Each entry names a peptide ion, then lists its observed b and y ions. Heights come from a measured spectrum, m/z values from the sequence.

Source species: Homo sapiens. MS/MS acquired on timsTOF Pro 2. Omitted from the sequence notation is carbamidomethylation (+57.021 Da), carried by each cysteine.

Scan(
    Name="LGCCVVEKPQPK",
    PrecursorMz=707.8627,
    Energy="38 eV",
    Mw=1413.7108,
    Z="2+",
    m_z=[331.143,469.277,491.174,590.242,597.372,689.311,726.414,818.354,825.483,924.551,1084.582,1171.560],
    rel_int=[646,659,320,965,754,415,999,503,700,482,143,455],
    annotation=["b(3)","y(4)","b(4)","b(5)","y(5)","b(6)","y(6)","b(7)","y(7)","y(8)","y(9)","b(10)"]
)

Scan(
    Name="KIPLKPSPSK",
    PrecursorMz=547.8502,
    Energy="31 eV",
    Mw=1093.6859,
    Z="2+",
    m_z=[331.198,339.239,418.230,452.323,515.282,643.377,756.461,853.514,948.588,966.598],
    rel_int=[398,683,341,582,822,569,626,999,329,632],
    annotation=["y(3)","b(3)","y(4)","b(4)","y(5)","y(6)","y(7)","y(8)","b(9)","y(9)"]
)

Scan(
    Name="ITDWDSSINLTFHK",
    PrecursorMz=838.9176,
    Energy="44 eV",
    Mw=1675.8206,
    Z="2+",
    m_z=[284.172,330.166,631.272,718.304,759.415,872.499,959.531,1046.563,1161.590,1347.669],
    rel_int=[933,999,801,91,908,719,471,405,826,495],
    annotation=["y(2)","b(3)","b(5)","b(6)","y(6)","y(7)","y(8)","y(9)","y(10)","y(11)"]
)

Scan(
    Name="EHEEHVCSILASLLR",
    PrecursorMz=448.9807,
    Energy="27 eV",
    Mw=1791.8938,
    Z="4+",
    m_z=[396.151,401.287,461.180,488.319,504.696,525.194,559.356,561.238,662.253,672.440,761.321,1008.384,1234.552],
    rel_int=[343,711,376,667,314,438,999,441,324,284,343,281,372],
    annotation=["b(3)","y(3)","b(7)^2","y(4)","b(8)^2","b(4)","y(5)","b(9)^2","b(5)","y(6)","b(6)","b(8)","b(10)"]
)

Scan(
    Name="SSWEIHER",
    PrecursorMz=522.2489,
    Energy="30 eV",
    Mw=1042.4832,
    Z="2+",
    m_z=[304.162,361.151,441.220,490.193,554.305,683.347,740.336,869.379,869.426,956.458],
    rel_int=[284,88,523,169,999,833,107,104,330,93],
    annotation=["y(2)","b(3)","y(3)","b(4)","y(4)","y(5)","b(6)","b(7)","y(6)","y(7)"]
)

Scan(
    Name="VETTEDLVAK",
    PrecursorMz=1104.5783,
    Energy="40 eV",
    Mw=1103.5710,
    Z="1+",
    m_z=[430.302,431.214,545.329,674.372,675.283,788.367],
    rel_int=[990,467,999,392,252,738],
    annotation=["y(4)","b(4)","y(5)","y(6)","b(6)","b(7)"]
)